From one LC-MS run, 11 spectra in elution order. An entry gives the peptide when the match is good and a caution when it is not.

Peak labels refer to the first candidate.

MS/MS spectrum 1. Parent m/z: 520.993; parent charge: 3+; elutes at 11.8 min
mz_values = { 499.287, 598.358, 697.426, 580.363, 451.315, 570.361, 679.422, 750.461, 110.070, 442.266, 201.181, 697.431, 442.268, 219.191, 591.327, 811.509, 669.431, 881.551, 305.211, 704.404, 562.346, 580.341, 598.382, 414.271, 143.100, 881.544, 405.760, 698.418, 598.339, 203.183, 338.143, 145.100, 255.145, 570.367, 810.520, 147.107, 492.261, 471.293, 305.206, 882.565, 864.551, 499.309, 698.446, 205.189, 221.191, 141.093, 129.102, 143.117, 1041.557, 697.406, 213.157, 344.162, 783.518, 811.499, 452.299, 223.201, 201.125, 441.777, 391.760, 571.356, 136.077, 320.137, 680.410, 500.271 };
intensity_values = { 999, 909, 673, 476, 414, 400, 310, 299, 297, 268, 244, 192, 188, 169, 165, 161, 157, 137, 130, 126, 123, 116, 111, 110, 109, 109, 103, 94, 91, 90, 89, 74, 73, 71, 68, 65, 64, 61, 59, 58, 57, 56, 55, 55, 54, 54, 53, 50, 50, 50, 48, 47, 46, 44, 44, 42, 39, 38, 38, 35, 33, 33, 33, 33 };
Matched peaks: y1 +K(+304.21) at 451.32, y2 +E at 580.36, y3 +V at 679.42, y4 +A at 750.46, b1 +(+304.21)-H at 442.27, b2 +G at 499.29, b3 +V at 598.36, b4 +V at 697.43, b5 +L at 810.52, b5^2 at 405.76, b6 +A at 881.55, y2-H2O at 562.35, b3-H2O at 580.34, a1 at 414.27, a2 at 471.29, a3 at 570.37, a4 at 669.43, internal VL at 213.16, immonium H at 110.07, cleaved tag at 305.21
Peptide candidates: {"(+304.21)-HGVVLAVEK(+304.21) via the M+1 peak": "99%"}
Calculated mass: 1558.9656 Da | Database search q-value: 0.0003 | Observed mass: 1559.957 Da (M+1 peak) | Order not shown by the fragments: none

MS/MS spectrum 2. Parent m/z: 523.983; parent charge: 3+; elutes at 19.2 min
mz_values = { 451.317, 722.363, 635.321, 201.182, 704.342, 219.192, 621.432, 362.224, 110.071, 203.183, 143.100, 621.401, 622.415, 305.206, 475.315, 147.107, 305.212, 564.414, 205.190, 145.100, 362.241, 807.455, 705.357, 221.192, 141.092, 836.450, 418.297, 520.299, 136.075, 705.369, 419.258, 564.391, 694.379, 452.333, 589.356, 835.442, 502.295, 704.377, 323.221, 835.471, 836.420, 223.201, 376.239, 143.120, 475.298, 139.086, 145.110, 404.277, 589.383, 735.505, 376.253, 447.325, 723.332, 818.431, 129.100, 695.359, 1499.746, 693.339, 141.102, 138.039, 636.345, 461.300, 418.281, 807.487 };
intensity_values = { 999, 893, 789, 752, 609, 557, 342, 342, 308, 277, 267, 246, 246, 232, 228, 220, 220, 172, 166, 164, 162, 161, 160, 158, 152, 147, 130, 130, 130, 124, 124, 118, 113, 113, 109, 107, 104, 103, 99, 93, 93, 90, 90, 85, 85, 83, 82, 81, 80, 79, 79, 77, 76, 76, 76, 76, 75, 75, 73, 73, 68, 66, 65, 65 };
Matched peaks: y1 +K(+304.21) at 451.32, y3 +GL at 621.43, b1 +(+304.21)-G at 362.24, b2 +G at 419.26, b3 +T at 520.30, b4 +D at 635.32, b5 +S at 722.36, b6 +I at 835.44, b3-H2O at 502.30, b5-H2O at 704.34, a6 at 807.46, cleaved tag at 305.21, b6 M+1 at 836.45
Peptide candidates: {"(+304.21)-GGTDSIIGLK(+304.21) via the M+1 peak": "99%"}
Calculated mass: 1567.9395 Da | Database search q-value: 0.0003 | Observed mass: 1568.927 Da (M+1 peak) | Order not shown by the fragments: G8-L9

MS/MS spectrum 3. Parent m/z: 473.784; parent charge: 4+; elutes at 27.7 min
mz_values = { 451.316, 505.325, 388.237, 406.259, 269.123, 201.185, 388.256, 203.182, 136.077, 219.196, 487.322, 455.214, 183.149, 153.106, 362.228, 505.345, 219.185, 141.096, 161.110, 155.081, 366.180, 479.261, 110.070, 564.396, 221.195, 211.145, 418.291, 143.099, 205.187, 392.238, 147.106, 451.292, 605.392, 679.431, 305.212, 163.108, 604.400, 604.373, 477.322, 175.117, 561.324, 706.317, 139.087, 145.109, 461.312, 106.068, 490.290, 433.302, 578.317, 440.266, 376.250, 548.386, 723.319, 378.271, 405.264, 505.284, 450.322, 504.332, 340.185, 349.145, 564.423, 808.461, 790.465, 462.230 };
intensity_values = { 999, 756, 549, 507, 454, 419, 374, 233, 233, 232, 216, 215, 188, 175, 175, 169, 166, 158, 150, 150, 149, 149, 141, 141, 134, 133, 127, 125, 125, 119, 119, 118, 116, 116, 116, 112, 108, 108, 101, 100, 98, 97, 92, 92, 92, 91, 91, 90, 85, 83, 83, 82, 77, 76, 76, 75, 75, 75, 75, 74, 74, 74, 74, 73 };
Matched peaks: y1 +K(+304.21) at 451.32, y2 +I at 564.40, y3 +D at 679.43, y4 +E at 808.46, b1 +(+304.21)-T at 406.26, b2 +V at 505.33, b3 +V at 604.40, y4-H2O at 790.47, b2-H2O at 487.32, a1 at 378.27, internal PGN at 269.12, internal PLE at 340.19, internal PLED at 455.21, internal PGNPL at 479.26, cleaved tag at 305.21
Peptide candidates: {"(+304.21)-TVVPGNPLEDIK(+304.21) via the M+2 peak": "95%"}
Calculated mass: 1889.1083 Da | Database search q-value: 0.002 | Observed mass: 1891.107 Da (M+2 peak) | Order not shown by the fragments: P4-L8

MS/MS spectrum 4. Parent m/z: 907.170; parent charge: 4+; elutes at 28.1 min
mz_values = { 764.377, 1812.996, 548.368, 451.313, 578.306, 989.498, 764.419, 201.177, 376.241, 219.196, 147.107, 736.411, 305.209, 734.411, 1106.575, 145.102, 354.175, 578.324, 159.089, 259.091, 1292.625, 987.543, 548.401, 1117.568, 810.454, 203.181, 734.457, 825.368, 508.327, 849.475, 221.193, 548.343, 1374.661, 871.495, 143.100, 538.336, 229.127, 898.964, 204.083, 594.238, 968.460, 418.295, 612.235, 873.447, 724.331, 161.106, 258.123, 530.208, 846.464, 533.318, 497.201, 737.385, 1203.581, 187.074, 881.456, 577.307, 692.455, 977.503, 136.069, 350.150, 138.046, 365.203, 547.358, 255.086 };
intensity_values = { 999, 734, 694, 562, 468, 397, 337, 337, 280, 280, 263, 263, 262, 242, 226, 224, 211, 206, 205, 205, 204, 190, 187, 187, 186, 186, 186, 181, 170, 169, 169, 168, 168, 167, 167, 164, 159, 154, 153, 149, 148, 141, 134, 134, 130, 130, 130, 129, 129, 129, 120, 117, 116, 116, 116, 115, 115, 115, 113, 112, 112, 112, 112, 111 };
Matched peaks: y1 +K(+304.21) at 451.31, y2 +P at 548.37, y6 at 977.50, y7 +E at 1106.58, y8 +W at 1292.63, b3 +(+304.21)-ASD at 578.31, b4 +W at 764.38, b6 +PQ at 989.50, b7 +Q at 1117.57, b9 +QE at 1374.66, y5-NH3 at 846.46, internal PQQ at 354.18, immonium W at 159.09, cleaved tag at 305.21
Peptide candidates: {"(+304.21)-ASDWPQQQEVDGEEEEATWENEGEPK(+304.21)": "90%"}
Calculated mass: 3624.6590 Da | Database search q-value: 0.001 | Observed mass: 3624.651 Da | Order not shown by the fragments: A1-D3, P5-Q6, Q8-E9, V10-T18, N21-E24

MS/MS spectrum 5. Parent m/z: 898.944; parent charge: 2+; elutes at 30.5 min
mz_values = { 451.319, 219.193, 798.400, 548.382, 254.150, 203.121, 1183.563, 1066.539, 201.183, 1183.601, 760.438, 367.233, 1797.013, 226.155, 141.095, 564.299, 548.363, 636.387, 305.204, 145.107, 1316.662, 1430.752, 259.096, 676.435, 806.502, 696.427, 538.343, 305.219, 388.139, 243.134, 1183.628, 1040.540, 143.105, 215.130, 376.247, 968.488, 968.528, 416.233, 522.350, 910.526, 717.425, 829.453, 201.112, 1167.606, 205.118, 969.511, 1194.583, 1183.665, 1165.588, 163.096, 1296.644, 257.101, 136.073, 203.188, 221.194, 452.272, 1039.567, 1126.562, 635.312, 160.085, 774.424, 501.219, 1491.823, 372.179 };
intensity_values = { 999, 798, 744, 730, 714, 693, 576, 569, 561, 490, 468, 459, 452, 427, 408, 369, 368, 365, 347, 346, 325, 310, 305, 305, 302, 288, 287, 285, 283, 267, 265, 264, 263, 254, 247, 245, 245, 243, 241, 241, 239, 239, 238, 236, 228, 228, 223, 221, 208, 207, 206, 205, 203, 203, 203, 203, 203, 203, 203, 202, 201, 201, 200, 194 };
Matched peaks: y5 at 564.30, y7 +YA at 798.40, y9 +AV at 968.49, y11 +SA at 1126.56, y12 +G at 1183.60, b2 +IE at 243.13, b3 +E at 372.18, b4 +E at 501.22, y12-H2O at 1165.59, immonium Y at 136.07
Peptide candidates: {"IEEELGSAAVYAGANFR": "90%"}
Calculated mass: 1795.8741 Da | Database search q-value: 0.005 | Observed mass: 1795.873 Da | Order not shown by the fragments: I1-E2, S7-A8, A9-V10, Y11-A12, G13-R17

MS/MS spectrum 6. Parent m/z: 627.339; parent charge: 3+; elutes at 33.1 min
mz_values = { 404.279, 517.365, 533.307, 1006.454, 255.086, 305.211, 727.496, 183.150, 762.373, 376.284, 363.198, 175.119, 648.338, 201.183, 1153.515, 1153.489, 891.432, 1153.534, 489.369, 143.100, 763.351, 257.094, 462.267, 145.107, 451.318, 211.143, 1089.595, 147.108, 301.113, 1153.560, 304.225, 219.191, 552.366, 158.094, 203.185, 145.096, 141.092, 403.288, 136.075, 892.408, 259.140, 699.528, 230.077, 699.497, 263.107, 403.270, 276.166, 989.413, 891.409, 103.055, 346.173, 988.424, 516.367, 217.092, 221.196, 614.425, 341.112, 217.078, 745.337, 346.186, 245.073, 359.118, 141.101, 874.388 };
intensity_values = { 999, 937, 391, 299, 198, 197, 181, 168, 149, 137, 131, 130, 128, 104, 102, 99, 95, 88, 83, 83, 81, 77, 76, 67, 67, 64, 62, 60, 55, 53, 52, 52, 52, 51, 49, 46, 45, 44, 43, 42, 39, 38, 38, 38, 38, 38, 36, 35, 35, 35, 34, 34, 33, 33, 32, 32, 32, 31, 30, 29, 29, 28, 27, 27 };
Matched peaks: y1 +R at 175.12, y2 +T at 276.17, y3 +S at 363.20, y4 +V at 462.27, y5 +A at 533.31, y6 +D at 648.34, y7 +N at 762.37, y8 +E at 891.41, y9 +N(+0.98) at 1006.45, y10 +F at 1153.52, b1 +(+304.21)-V at 404.28, b2 +I at 517.37, b3 +P at 614.43, b4 +I at 727.50, y1-NH3 at 158.09, y2-NH3 at 259.14, y3-NH3 at 346.17, y7-NH3 at 745.34, y8-NH3 at 874.39, y9-H2O at 988.42, y9-NH3 at 989.41, a1 at 376.28, a2 at 489.37, internal IP-CO at 183.15, internal IP at 211.14, internal ND at 230.08, internal NDA at 301.11, internal N(+0.98)EN-H2O at 341.11, internal N(+0.98)EN at 359.12, cleaved tag at 305.21
Peptide candidates: {"(+304.21)-VIPIFN(+0.98)ENDAVSTR": "55%", "(+304.21)-VIPIFNEN(+0.98)DAVSTR": "40%"}
Observed mass: 1878.995 Da

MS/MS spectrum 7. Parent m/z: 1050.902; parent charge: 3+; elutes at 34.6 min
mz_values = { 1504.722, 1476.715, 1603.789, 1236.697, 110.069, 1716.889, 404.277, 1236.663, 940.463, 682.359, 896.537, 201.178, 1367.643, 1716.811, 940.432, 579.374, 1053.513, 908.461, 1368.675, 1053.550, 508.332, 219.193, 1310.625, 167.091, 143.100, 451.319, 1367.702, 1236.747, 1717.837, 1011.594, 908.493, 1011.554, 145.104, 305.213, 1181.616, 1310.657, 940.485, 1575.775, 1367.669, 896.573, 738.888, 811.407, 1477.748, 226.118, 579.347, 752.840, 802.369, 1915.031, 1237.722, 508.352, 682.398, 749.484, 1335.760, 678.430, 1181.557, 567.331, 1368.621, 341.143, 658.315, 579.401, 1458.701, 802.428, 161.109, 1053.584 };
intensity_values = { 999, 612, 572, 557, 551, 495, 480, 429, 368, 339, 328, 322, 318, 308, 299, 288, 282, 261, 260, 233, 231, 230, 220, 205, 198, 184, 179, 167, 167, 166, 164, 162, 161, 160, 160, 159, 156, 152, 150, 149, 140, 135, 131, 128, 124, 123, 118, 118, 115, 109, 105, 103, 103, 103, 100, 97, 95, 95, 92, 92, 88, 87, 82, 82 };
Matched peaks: y1 +K(+304.21) at 451.32, y2 +G at 508.33, y3 +A at 579.37, y5 +AV at 749.48, y6 +F at 896.54, y7 +N(+0.98) at 1011.59, y9 +PQ at 1236.70, y10 +V at 1335.76, b1 +(+304.21)-V at 404.28, b3 +YD at 682.36, b4 +E at 811.41, b5 +E at 940.46, b6 +L at 1053.55, b7 +Q at 1181.62, b8 +E at 1310.66, b9 +G at 1367.67, b10 +H at 1504.72, b11 +V at 1603.79, b12 +L at 1716.89, b13^2 +V at 908.46, b14 +V at 1915.03, internal PQ at 226.12, immonium H at 110.07, cleaved tag at 305.21
Peptide candidates: {"(+304.21)-VYDEELQEGHVLVVPQN(+0.98)FAVAGK(+304.21)": "95%"}
Calculated mass: 3149.6858 Da | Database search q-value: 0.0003 | Observed mass: 3149.684 Da | Order not shown by the fragments: Y2-D3, P15-Q16, A19-V20

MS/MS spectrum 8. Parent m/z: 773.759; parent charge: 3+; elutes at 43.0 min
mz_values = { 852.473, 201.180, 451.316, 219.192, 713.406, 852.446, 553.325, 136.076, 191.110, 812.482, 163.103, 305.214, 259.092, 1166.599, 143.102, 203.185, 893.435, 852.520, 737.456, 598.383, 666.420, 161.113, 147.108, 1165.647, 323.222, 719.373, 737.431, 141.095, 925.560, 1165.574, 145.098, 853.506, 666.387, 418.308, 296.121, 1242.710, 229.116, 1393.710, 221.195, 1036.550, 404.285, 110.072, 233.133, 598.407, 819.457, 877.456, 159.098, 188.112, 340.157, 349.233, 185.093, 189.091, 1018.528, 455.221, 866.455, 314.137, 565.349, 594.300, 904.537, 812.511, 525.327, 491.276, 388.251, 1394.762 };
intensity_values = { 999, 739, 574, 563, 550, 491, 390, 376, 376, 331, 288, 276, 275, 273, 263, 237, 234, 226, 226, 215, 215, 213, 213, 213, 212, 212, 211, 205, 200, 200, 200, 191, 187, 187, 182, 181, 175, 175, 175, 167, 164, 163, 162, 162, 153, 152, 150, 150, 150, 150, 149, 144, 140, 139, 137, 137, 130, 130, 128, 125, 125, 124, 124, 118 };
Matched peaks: y1 +K(+304.21) at 451.32, y2 +F at 598.38, y3 +D at 713.41, y4 +V at 812.48, y5 +I at 925.56, b2 +(+304.21)-TF at 553.33, b3 +L at 666.42, b4 +A at 737.46, b5 +D at 852.47, b7 +PS at 1036.55, b10 +EVE at 1393.71, a2 at 525.33
Peptide candidates: {"(+304.21)-TFLADPSEVEIVDFK(+304.21) via the M+1 peak": "99%"}
Calculated mass: 2317.2667 Da | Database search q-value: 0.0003 | Observed mass: 2318.255 Da (M+1 peak) | Order not shown by the fragments: T1-F2, P6-S7, E8-E10

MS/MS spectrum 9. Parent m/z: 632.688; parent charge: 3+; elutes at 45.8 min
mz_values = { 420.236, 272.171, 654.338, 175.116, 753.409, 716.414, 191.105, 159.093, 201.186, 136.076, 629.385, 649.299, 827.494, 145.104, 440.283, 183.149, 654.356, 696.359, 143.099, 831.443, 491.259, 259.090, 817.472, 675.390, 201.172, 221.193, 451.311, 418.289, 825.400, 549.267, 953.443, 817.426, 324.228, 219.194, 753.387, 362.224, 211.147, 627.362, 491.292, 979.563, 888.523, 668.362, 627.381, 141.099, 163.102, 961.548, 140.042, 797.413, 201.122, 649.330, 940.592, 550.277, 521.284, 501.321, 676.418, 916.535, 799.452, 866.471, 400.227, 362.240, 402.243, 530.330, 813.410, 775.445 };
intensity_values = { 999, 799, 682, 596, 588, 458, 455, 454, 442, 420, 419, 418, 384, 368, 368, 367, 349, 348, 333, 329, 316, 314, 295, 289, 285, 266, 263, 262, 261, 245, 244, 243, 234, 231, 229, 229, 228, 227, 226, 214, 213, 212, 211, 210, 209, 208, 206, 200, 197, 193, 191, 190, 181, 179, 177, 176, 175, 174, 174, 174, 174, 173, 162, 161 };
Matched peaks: y1 +R at 175.12, y4 +ILE at 530.33, y5 +P at 627.38, y7 +SL at 827.49, y8 +L at 940.59, b1 +(+304.21)-D at 420.24, b3 +EF at 696.36, b4 +E at 825.40, b5 +Q at 953.44, y6-NH3^2 at 362.22, a2 at 521.28, a3 at 668.36, internal LPI at 324.23
Peptide candidates: {"(+304.21)-DEFEQLSLPILER via the M+3 peak": "99%"}
Calculated mass: 1892.0198 Da | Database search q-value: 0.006 | Observed mass: 1895.042 Da (M+3 peak) | Order not shown by the fragments: E2-F3, S7-L8, I10-E12

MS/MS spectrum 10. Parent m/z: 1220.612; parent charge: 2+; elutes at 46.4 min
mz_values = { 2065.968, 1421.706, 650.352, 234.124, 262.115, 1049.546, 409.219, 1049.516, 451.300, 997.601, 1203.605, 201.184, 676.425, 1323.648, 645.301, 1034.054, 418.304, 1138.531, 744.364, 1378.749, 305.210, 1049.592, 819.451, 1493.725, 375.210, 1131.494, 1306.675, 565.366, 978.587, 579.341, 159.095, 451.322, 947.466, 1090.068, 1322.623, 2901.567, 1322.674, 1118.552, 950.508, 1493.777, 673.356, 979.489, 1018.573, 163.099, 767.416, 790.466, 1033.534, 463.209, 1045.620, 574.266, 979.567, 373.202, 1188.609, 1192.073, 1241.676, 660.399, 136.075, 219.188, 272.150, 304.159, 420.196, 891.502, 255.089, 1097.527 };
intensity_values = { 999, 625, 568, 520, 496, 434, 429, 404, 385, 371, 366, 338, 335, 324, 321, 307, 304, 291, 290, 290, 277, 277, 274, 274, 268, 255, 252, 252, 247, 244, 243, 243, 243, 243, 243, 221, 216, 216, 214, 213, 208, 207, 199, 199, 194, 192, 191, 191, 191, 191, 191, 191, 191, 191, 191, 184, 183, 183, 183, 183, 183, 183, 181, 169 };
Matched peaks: y3 +AYR at 409.22, y6 +AGI at 650.35, y9 +WNV at 1049.55, y12 +TGD at 1322.67, y13 +V at 1421.71, y19 at 2065.97, y20^2 +L at 1090.07, b2 +NF at 262.12, b3 +L at 375.21, b10 at 1118.55, y11-H2O at 1203.61, y17-H2O^2 at 947.47, a2 at 234.12, immonium Y at 136.08
Peptide candidates: {"NFLPGYQQAVTGDWNVAGIAYR": "45%"}
Observed mass: 2439.209 Da

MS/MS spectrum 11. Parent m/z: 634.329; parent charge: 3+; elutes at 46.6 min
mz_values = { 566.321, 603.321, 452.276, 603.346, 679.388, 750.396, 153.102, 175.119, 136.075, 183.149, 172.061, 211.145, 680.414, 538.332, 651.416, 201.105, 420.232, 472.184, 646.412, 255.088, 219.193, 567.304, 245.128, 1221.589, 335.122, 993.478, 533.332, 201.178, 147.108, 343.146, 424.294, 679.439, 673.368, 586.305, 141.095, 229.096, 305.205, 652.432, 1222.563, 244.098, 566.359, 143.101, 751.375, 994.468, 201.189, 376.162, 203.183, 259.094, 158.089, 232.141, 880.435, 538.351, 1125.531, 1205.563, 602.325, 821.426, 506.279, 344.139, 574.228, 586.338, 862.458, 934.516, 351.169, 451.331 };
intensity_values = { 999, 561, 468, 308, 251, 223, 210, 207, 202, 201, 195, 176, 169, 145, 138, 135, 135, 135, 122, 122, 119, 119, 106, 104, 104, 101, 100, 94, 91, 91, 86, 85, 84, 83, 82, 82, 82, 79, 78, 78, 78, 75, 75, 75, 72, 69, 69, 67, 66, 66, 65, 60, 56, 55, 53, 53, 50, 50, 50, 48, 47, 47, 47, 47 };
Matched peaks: y1 +R at 175.12, y4 +IMS at 506.28, y5 +P at 603.32, y6 +F at 750.40, y8 +NE at 993.48, y10 +PM at 1221.59, b1 +(+304.21)-F at 452.28, b2 +N at 566.32, y2-NH3 at 245.13, y3-NH3 at 376.16, y5-NH3 at 586.31, a1 at 424.29, a2 at 538.33, a3 at 651.42, internal PMN at 343.15, internal PMNE at 472.18
Peptide candidates: {"(+304.21)-FNIPMNEFPIMSR via the M+1 peak": "95%"}
Calculated mass: 1898.9690 Da | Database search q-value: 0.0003 | Observed mass: 1899.965 Da (M+1 peak) | Order not shown by the fragments: P4-M5, N6-E7, I10-S12

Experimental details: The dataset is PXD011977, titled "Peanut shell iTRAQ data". The specimen is from Arachis hypogaea. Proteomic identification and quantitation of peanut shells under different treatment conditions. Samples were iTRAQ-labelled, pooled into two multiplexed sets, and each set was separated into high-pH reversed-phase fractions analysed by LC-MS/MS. Experimental condition: run type: fraction series; material: shell; extract: high-pH reversed-phase peptide fraction; itraq channels: mixed treatment conditions. Digest: trypsin. Instrument used: TripleTOF 5600.